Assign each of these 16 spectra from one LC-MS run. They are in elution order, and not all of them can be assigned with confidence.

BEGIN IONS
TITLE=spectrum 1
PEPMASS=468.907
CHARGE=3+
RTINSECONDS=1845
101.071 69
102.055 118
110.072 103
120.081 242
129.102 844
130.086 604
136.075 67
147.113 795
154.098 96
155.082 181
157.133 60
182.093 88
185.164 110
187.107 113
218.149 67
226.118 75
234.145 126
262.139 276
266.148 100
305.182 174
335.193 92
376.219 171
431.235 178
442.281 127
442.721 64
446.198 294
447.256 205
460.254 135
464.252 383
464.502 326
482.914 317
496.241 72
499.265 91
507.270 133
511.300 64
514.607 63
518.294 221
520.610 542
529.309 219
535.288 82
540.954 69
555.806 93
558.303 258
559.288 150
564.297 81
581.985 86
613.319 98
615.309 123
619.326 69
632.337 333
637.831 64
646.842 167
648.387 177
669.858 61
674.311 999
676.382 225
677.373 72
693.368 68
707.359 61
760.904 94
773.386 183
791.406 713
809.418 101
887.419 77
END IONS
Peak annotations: 129.102: y1-H2O; 130.086: y1-NH3; 147.113: y1; 218.149: y2; 305.182: y3; 376.219: y4; 446.198: b4; 447.256: y5; 518.294: y6; 559.288: b5; 615.309: y7-NH3; 632.337: y7; 674.311: b6; 773.386: b7; 887.419: b8
Candidates:
  SRSDIDVNAAASAK: 99%
Calculated mass: 1403.7005 Da
Protein: CLIP-associating protein 1 (Clasp1, Q80TV8)

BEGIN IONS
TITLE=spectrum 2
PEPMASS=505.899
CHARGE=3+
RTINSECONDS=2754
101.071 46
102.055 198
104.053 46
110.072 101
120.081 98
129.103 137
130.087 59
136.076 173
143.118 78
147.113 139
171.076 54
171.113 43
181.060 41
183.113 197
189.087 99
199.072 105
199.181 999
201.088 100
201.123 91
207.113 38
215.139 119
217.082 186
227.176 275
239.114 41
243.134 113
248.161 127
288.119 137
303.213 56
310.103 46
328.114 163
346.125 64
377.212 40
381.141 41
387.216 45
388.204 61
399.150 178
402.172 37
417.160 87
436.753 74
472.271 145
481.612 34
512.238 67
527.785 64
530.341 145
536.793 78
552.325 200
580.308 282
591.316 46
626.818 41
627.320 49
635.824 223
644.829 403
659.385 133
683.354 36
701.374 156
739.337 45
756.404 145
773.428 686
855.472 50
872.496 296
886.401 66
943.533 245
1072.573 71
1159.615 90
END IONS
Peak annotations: 102.055: a1; 110.072: H immonium; 120.081: F immonium; 129.103: y1-H2O; 130.087: y1-NH3; 136.076: Y immonium; 147.113: y1; 201.123: a2; 248.161: y2; 512.238: y9²⁺; 739.337: y7; 886.401: y8
Candidates:
  EVYTHFTCATDTK: 90%
Calculated mass: 1514.6711 Da
Protein: Guanine nucleotide-binding protein G(i) subunit alpha-3 (Gnai3, Q9DC51)
Apparently also in the isolation window: LLESEAVNENLRK/3 at m/z 505.61, with 227.176: b2; 303.213: y2; 530.341: y4; 659.385: y5; 773.428: y6; 872.496: y7; 943.533: y8; 1072.573: y9; 1159.615: y10

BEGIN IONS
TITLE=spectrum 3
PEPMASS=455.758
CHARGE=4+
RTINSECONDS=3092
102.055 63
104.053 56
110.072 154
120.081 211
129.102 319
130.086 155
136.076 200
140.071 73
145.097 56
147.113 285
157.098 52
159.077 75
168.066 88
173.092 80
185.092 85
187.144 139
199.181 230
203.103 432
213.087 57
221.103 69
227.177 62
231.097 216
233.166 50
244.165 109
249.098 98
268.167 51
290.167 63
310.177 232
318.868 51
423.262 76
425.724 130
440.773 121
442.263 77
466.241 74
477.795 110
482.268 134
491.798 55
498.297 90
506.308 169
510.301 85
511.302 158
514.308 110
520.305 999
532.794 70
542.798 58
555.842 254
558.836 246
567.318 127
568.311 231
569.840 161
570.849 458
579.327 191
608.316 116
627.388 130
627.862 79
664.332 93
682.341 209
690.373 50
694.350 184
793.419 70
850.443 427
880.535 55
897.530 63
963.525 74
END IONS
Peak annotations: 129.102: y1-H2O; 130.086: y1-NH3; 136.076: Y immonium; 147.113: y1; 159.077: b2; 310.177: y2; 423.262: y3; 442.263: b8²⁺; 491.798: b9²⁺; 510.301: y4; 511.302: b10-H2O²⁺; 520.305: b10²⁺; 567.318: y5; 569.840: b11²⁺; 664.332: y6-H2O; 682.341: y6; 690.373: b14-H2O²⁺
Candidates:
  GTPRLRTTVGVDGSLYK: 99%
Calculated mass: 1818.9952 Da
Protein: Hexokinase-1 (Hk1, P17710)

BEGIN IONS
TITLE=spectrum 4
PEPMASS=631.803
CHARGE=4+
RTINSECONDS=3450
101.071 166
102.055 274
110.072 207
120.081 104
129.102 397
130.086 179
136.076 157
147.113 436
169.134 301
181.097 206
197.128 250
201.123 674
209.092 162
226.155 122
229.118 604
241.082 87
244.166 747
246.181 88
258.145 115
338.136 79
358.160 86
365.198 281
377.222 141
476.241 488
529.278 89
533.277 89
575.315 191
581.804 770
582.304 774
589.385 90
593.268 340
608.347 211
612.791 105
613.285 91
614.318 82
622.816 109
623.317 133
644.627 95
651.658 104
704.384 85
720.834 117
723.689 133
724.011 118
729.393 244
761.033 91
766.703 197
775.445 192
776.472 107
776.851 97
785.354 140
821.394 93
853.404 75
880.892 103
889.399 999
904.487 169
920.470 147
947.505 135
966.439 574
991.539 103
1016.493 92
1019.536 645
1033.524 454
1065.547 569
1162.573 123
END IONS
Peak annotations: 101.071: Q immonium; 102.055: a1; 110.072: H immonium; 129.102: y1-H2O; 130.086: y1-NH3; 147.113: y1; 209.092: b2-H2O; 258.145: y2-NH3; 338.136: b3-H2O; 365.198: y7²⁺; 476.241: y4; 575.315: y5; 614.318: y6-H2O; 651.658: y17³⁺; 723.689: y19³⁺; 729.393: y7; 766.703: y20³⁺; 889.399: b15-H2O²⁺; 966.439: b17-H2O²⁺; 1033.524: y18²⁺
Candidates:
  EPECIHVMRRWEGGDPGVSNQK: 90%
Calculated mass: 2523.1747 Da
Protein: Heat shock 70 kDa protein 12A (Hspa12a, Q8K0U4)

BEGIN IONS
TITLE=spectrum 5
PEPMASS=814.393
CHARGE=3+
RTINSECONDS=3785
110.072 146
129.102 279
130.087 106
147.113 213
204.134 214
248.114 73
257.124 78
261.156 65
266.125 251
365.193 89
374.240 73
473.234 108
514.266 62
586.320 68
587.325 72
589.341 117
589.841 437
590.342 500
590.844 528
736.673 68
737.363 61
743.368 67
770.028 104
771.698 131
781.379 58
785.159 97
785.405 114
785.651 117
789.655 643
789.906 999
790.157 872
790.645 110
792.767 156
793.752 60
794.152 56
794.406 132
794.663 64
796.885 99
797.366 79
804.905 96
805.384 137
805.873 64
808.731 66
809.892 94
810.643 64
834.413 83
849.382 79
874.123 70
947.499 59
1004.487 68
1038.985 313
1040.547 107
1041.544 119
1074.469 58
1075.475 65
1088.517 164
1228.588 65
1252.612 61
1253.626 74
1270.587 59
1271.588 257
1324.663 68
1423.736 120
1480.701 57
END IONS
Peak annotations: 110.072: H immonium; 129.102: y1-H2O; 130.087: y1-NH3; 147.113: y1; 248.114: b3-H2O; 266.125: b3; 365.193: b4; 771.698: y20³⁺; 796.885: b15²⁺; 849.382: y7; 1038.985: y18²⁺; 1088.517: y19²⁺
Candidates:
  GAHVTINARAEEDVEPECIMEK: 60%

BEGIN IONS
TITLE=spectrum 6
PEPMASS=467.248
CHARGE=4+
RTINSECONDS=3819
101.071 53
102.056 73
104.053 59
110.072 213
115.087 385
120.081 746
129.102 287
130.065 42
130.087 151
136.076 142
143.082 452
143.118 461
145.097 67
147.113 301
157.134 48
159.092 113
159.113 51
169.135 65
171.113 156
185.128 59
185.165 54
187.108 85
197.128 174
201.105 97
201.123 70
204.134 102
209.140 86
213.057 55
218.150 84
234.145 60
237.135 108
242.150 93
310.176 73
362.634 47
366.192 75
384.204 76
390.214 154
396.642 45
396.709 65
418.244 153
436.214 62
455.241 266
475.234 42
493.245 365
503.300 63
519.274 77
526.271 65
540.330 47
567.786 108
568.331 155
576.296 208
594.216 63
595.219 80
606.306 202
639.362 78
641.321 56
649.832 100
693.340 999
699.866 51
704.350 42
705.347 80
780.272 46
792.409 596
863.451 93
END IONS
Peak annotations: 101.071: Q immonium; 102.056: E immonium; 110.072: H immonium; 120.081: F immonium; 129.102: y1-H2O; 130.087: y1-NH3; 136.076: Y immonium; 147.113: y1; 209.140: a2; 237.135: b2; 310.176: y2; 366.192: b3-H2O; 384.204: b3; 455.241: b4; 519.274: y8²⁺; 540.330: a5; 567.786: y9-NH3²⁺; 568.331: b5; 576.296: y9²⁺; 641.321: y10-NH3²⁺; 649.832: y10²⁺
Candidates:
  HVFAIFNTEQRNVYK: 50%
  HVFALFNTEQRNVYK: 50%
The I/L forms fit the peaks equally well.
Apparently also in the isolation window: AAVSCLWGK/2 at m/z 467.74, with 143.082: b2; 204.134: y2; 242.150: b3; 390.214: y3; 503.300: y4; 606.306: y5; 693.340: y6; 792.409: y7; 863.451: y8

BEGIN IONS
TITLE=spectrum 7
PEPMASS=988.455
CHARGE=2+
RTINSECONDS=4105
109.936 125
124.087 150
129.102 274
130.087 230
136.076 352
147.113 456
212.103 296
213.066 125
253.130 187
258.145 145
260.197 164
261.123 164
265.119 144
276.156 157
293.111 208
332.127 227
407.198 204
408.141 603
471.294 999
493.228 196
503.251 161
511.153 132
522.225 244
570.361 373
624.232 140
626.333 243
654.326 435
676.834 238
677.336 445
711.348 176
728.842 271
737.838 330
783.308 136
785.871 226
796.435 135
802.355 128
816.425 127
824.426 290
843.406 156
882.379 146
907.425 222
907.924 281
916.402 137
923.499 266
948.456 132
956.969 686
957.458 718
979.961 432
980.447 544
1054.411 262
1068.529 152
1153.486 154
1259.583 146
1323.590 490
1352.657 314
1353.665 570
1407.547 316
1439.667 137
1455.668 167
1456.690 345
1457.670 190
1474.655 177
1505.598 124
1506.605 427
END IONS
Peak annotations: 129.102: y1-H2O; 130.087: y1-NH3; 136.076: Y immonium; 147.113: y1; 260.197: y2; 265.119: a2; 293.111: b2; 332.127: internal-DIC; 408.141: b3; 471.294: y4; 570.361: y5; 624.232: b5; 676.834: y12²⁺; 816.425: y7; 1352.657: y12; 1455.668: y13; 1505.598: b13
Candidates:
  YEDICPSTHNMDVPNIK: 99%
Calculated mass: 1974.8815 Da

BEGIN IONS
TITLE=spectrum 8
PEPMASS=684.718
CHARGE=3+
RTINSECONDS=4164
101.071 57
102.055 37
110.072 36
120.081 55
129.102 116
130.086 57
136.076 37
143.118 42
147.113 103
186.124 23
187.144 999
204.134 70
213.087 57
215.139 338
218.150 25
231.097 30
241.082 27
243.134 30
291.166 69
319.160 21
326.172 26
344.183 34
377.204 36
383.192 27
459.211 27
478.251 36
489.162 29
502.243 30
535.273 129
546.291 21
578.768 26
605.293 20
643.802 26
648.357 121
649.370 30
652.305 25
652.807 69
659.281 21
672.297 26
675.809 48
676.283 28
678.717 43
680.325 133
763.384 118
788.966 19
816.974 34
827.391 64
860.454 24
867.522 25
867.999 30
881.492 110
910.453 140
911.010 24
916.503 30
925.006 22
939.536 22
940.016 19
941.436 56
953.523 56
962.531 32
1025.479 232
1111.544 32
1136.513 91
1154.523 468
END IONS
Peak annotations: 101.071: Q immonium; 102.055: E immonium; 110.072: H immonium; 129.102: y1-H2O; 130.086: y1-NH3; 136.076: Y immonium; 147.113: y1; 186.124: y2-H2O; 204.134: y2; 291.166: y3; 546.291: b9-NH3²⁺; 605.293: y7; 678.717: precursor-H2O³⁺; 816.974: b15²⁺; 881.492: b16²⁺; 916.503: b17-NH3²⁺; 925.006: b17²⁺; 953.523: b18²⁺; 962.531: y18-NH3²⁺
Candidates:
  [-17.0265]-QVYRATHRLLLLGAGESGK: 90%
Calculated mass: 2051.1276 Da
Apparently also in the isolation window: TLEDFDLGTTEK/2 at m/z 684.83, with 215.139: b2; 344.183: b3; 377.204: y3; 459.211: b4; 478.251: y4; 535.273: y5; 648.357: y6; 763.384: y7; 910.453: y8; 1025.479: y9; 1154.523: y10

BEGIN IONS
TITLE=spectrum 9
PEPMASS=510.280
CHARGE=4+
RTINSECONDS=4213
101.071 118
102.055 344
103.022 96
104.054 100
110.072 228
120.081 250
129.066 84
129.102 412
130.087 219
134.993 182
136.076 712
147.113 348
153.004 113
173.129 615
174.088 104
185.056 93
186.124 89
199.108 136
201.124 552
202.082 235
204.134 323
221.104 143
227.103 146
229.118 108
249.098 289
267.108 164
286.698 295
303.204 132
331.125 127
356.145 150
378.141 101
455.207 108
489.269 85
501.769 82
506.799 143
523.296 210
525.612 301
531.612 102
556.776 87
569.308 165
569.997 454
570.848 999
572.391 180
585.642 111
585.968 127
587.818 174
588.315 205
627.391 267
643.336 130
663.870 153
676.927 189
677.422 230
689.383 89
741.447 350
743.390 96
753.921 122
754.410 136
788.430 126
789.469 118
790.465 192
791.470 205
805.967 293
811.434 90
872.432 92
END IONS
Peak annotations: 102.055: E immonium; 129.102: y1-H2O; 130.087: y1-NH3; 147.113: y1; 174.088: a2; 185.056: b2-NH3; 186.124: y2-H2O; 202.082: b2; 204.134: y2; 286.698: y5²⁺; 303.204: y3; 331.125: b3; 356.145: internal-EPE; 569.308: internal-PSRLD; 569.997: y15³⁺; 570.848: y10²⁺; 572.391: y5; 627.391: y11²⁺; 676.927: y12²⁺; 741.447: y13²⁺; 805.967: y14²⁺
Candidates:
  NSEPEEVIPSRLDIRVGK: 99%
Calculated mass: 2037.0855 Da
Protein: Tyrosine--tRNA ligase, cytoplasmic (Yars1, Q91WQ3)

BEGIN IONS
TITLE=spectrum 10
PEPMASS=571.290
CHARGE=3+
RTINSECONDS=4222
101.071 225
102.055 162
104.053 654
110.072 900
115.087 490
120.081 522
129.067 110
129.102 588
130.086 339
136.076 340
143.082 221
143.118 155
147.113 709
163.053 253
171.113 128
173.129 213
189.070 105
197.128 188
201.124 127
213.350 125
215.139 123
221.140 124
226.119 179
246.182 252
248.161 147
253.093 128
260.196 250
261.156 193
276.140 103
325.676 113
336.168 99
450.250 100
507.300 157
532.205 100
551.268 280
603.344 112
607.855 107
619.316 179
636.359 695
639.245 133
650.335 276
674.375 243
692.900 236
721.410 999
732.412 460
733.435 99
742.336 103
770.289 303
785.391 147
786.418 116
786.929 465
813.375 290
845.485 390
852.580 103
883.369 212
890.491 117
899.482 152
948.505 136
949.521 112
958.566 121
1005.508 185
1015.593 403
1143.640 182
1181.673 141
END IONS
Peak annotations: 101.071: Q immonium; 102.055: E immonium; 110.072: H immonium; 120.081: F immonium; 129.102: y1-H2O; 130.086: y1-NH3; 147.113: y1; 163.053: a2; 246.182: y2; 450.250: y8²⁺; 532.205: b5; 603.344: y5; 674.375: y6; 742.336: b7; 785.391: y7-NH3; 813.375: b8; 899.482: y8
Candidates:
  SCFGHPLAPQALEDVK: 90%
Calculated mass: 1710.8399 Da

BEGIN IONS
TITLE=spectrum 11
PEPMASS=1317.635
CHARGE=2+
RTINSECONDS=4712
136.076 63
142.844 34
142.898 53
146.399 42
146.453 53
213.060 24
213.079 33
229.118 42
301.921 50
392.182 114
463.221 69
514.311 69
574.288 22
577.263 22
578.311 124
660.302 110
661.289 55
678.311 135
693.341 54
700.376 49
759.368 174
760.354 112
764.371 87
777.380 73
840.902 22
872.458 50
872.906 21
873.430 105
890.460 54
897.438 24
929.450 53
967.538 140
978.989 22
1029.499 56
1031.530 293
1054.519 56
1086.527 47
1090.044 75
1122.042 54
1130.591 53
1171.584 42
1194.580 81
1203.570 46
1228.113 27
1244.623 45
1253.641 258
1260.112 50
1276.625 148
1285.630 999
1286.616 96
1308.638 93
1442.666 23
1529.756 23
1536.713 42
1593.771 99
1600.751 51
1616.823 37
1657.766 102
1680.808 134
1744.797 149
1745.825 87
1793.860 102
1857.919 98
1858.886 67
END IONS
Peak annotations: 136.076: Y immonium; 229.118: b2; 392.182: b3; 463.221: b4; 514.311: y4-CH4SO; 577.263: b5; 578.311: y4; 660.302: b6-H2O; 661.289: b6-NH3; 678.311: b6; 693.341: y5; 700.376: y6-CH4SO; 759.368: b7-H2O; 760.354: b7-NH3; 764.371: y6; 777.380: b7; 840.902: y16-CH4SO²⁺; 872.458: b8-H2O; 872.906: y16²⁺; 873.430: b8-NH3; 890.460: b8; 929.450: y17²⁺; 967.538: y9-CH4SO; 978.989: y18²⁺; 1029.499: y19²⁺; 1031.530: y9; 1054.519: y20-CH4SO²⁺; 1086.527: y20²⁺; 1090.044: y21-CH4SO²⁺; 1122.042: y21²⁺; 1130.591: y10-CH4SO; 1171.584: y22-CH4SO²⁺; 1194.580: y10; 1203.570: y22²⁺; 1228.113: y23-CH4SO²⁺; 1260.112: y23²⁺; 1276.625: b13-NH3; 1285.630: precursor-CH4SO²⁺; 1308.638: precursor-H2O²⁺; 1442.666: y12; 1593.771: y15-CH4SO; 1600.751: y14; 1657.766: y15; 1680.808: y16-CH4SO; 1744.797: y16
Candidates:
  DLYANTVLSGGTTM[+15.9949]YPGIADRM[+15.9949]QK: 50%
  DLYANTVLSGGTTM[+15.9949]YPGLADRM[+15.9949]QK: 50%
The I/L forms fit the peaks equally well.

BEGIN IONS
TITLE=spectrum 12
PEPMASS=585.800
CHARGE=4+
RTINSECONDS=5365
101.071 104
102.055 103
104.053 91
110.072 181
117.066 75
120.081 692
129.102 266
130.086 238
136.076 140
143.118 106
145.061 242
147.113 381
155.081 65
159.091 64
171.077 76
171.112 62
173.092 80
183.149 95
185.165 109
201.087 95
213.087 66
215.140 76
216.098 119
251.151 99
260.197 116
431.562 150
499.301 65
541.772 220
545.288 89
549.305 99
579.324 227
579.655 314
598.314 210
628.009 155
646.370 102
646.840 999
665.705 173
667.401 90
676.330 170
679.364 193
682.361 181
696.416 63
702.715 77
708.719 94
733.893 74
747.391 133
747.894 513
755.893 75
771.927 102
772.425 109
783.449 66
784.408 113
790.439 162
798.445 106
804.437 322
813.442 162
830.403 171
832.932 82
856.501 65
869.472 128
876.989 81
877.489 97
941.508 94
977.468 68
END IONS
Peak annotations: 101.071: Q immonium; 104.053: M immonium; 110.072: H immonium; 120.081: F immonium; 136.076: Y immonium; 251.151: b2; 431.562: y11³⁺; 541.772: y9²⁺; 545.288: b4; 598.314: y10²⁺; 646.840: y11²⁺; 676.330: b5; 682.361: y12²⁺; 755.893: y13²⁺; 784.408: y14²⁺; 830.403: b7; 832.932: y15²⁺; 977.468: b8
Candidates:
  LHFFMPGFAPLTSRGSQQYR: 90%
Calculated mass: 2339.1633 Da

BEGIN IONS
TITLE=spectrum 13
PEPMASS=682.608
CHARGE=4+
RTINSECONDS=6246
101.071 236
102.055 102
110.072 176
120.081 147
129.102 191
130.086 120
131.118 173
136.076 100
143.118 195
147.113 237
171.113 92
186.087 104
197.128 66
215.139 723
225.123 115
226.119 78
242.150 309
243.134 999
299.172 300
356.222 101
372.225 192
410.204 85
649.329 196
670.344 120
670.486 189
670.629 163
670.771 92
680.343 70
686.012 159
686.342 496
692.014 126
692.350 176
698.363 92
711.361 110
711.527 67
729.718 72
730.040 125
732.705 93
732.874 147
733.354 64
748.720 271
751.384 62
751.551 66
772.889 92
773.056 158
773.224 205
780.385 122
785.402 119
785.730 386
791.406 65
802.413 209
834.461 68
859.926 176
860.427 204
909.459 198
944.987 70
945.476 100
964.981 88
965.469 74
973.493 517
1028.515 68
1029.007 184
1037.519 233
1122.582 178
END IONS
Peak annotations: 101.071: Q immonium; 102.055: E immonium; 110.072: H immonium; 120.081: F immonium; 129.102: y1-H2O; 130.086: y1-NH3; 143.118: internal-GI-CO; 147.113: y1; 171.113: internal-GI; 186.087: internal-QG; 215.139: a2; 225.123: b2-H2O; 226.119: internal-PQ; 242.150: internal-LQ; 243.134: b2; 299.172: internal-LQG; 356.222: b3; 372.225: y3; 649.329: y19³⁺; 692.014: y20³⁺; 692.350: y20³⁺ iso1; 698.363: y13²⁺; 729.718: y21³⁺; 748.720: y22³⁺; 780.385: y7; 791.406: y23³⁺; 802.413: y15²⁺; 859.926: y16²⁺; 860.427: y16²⁺ iso1; 909.459: y17²⁺; 944.987: y18²⁺; 964.981: y19-NH3²⁺; 973.493: y19²⁺; 1028.515: y20-H2O²⁺; 1029.007: y20-NH3²⁺; 1037.519: y20²⁺; 1122.582: y22²⁺
Candidates:
  LELQGIQGAVDHAAAFGRIAFSCPQK: 99%
Calculated mass: 2726.3963 Da
Protein: Glyoxalase domain-containing protein 4 (Glod4, Q9CPV4)

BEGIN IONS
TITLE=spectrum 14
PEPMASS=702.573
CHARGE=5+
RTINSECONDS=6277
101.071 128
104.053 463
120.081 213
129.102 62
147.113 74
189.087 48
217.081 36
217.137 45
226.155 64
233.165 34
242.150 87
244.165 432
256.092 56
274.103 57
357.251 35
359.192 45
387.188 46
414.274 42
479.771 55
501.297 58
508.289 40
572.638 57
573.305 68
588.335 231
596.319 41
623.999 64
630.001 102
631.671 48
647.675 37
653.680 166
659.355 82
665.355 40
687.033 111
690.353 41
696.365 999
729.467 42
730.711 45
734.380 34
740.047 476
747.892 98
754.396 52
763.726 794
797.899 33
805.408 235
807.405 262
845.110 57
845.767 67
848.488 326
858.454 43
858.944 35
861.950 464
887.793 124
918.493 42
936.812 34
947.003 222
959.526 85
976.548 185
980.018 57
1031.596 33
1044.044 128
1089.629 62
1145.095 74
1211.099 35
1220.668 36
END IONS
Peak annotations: 101.071: Q immonium; 104.053: M immonium; 120.081: F immonium; 129.102: y1-H2O; 147.113: y1; 226.155: y2-H2O; 242.150: y5-H2O²⁺; 244.165: y2; 357.251: y3; 414.274: y4; 479.771: y9-H2O²⁺; 508.289: b8²⁺; 572.638: b14³⁺; 588.335: y6; 596.319: b15³⁺; 630.001: b16³⁺; 653.680: b17³⁺; 696.365: b18³⁺; 740.047: b19³⁺; 763.726: b20³⁺; 807.405: b21³⁺; 848.488: y8; 858.454: b14²⁺; 861.950: y16²⁺; 887.793: b23³⁺; 936.812: b24³⁺; 959.526: y9-NH3; 976.548: y9; 980.018: b17²⁺; 1044.044: b18²⁺; 1089.629: y10; 1145.095: b20²⁺; 1220.668: y11
Candidates:
  TYLRLRPDRVAMQDATAQMAMLQFISSGLPK: 99%
Calculated mass: 3507.8153 Da
Protein: Aconitate hydratase, mitochondrial (Aco2, Q99KI0)

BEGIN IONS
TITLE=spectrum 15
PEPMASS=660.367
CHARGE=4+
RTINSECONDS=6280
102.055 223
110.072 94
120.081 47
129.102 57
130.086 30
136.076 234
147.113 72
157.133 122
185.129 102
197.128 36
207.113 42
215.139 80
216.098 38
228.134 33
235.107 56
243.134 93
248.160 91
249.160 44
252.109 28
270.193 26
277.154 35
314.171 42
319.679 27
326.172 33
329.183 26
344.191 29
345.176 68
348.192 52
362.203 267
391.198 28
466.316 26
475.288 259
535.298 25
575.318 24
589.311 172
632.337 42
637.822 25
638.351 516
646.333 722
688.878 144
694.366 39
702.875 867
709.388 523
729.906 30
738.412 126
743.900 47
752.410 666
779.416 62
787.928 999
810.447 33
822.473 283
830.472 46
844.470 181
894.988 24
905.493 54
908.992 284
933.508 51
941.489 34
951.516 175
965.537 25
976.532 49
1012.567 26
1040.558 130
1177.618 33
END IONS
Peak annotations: 102.055: E immonium; 110.072: H immonium; 129.102: y1-H2O; 130.086: y1-NH3; 136.076: Y immonium; 147.113: y1; 157.133: internal-AI-CO; 185.129: internal-AI; 197.128: internal-PV; 207.113: internal-AY-CO; 215.139: internal-IE-CO; 216.098: internal-TN; 228.134: internal-NL; 235.107: internal-AY; 243.134: internal-IE; 248.160: y2; 249.160: internal-YI-CO; 252.109: internal-HN; 270.193: b2; 277.154: internal-YI; 314.171: internal-AIE; 319.679: y5²⁺; 329.183: internal-INT; 344.191: y3-H2O; 345.176: y3-NH3; 348.192: internal-LAY; 362.203: y3; 391.198: internal-YIN; 466.316: b4; 475.288: y4; 589.311: b10²⁺; 637.822: b11-NH3²⁺; 638.351: y5; 646.333: b11²⁺; 694.366: b12-NH3²⁺; 702.875: b12²⁺; 709.388: y6; 743.900: b13-NH3²⁺; 752.410: b13²⁺; 779.416: b14-NH3²⁺; 787.928: b14²⁺; 810.447: b7; 822.473: y7; 844.470: b15²⁺; 908.992: b16²⁺; 933.508: y8-H2O; 941.489: b8; 951.516: y8; 965.537: b17²⁺; 1012.567: a9; 1040.558: b9; 1177.618: b10
Candidates:
  RLPVTNEMVHNLVAIELAYINTK: 99%
Calculated mass: 2637.4312 Da
Protein: Dynamin-1-like protein (Dnm1l, Q8K1M6)

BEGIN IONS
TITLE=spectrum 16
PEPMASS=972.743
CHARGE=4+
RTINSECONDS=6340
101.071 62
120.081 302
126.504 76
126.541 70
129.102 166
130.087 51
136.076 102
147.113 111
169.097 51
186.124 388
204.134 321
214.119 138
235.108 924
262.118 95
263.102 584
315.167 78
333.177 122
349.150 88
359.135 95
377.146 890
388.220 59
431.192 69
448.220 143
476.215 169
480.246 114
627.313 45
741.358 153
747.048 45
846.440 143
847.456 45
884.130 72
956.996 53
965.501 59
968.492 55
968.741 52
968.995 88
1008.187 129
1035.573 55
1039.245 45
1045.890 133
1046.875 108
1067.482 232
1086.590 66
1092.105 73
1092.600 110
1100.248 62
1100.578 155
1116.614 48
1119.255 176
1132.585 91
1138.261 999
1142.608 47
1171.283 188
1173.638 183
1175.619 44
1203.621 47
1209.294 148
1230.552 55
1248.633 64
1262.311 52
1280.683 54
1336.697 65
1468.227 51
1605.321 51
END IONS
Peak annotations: 101.071: Q immonium; 120.081: F immonium; 129.102: y1-H2O; 130.087: y1-NH3; 136.076: Y immonium; 147.113: y1; 186.124: y2-H2O; 204.134: y2; 214.119: internal-NV; 235.108: a2; 262.118: internal-FN; 263.102: b2; 315.167: y3-H2O; 333.177: y3; 349.150: a3; 359.135: b3-H2O; 377.146: b3; 448.220: a4; 476.215: b4; 480.246: y4; 627.313: y5; 741.358: y6; 956.996: y16²⁺; 965.501: y25³⁺; 968.492: precursor-NH3⁴⁺; 968.741: precursor-NH3⁴⁺ iso1; 968.995: precursor-NH3⁴⁺ iso2; 1008.187: y26³⁺; 1045.890: y27³⁺; 1067.482: y9; 1100.248: y28³⁺; 1100.578: y28³⁺ iso1; 1119.255: y29³⁺; 1138.261: y30³⁺; 1171.283: y31³⁺; 1209.294: y32³⁺; 1230.552: y10; 1248.633: y21²⁺
Candidates:
  DFNVGGYIQAVLDRNLAENISRVLYPNDNFFEGK: 99%
Calculated mass: 3886.9279 Da

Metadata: Organism: Mus musculus. Sample details: strain: C57BL/10J; extract: SDS lysate, MED FASP LysC and trypsin digest. Proteins were digested with trypsin. Run on Q Exactive HF, fragmented with HCD.